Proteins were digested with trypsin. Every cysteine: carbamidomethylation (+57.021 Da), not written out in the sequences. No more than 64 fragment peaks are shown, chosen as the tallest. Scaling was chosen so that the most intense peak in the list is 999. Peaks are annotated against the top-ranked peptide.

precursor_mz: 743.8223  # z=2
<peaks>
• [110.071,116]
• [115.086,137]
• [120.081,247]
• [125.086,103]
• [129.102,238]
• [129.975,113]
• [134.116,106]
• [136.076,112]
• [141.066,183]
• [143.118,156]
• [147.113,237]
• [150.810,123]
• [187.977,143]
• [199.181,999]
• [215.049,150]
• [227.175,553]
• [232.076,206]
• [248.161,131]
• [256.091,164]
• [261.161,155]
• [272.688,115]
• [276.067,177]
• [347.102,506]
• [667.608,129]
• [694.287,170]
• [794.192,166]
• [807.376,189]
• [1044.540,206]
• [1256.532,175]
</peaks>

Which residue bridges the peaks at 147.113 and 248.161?
A gap of 101.048 fits threonine (T), residue mass 101.048.

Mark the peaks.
{"y1 +K": 147.113, "y2 +T": 248.161, "y6": 694.287, "y7 +L": 807.376, "b2 +AC": 232.076, "b3 +D": 347.102, "y1-H2O": 129.102, "F immonium": 120.081}

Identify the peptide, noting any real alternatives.
ACDFSVLDSDETK
Estimated confidence: 99%

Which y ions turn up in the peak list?
y1, y2, y6 and y7.

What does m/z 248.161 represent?
The peak at m/z 248.161 is the ion y2, which here means the last 2 residues (TK), charge 1+.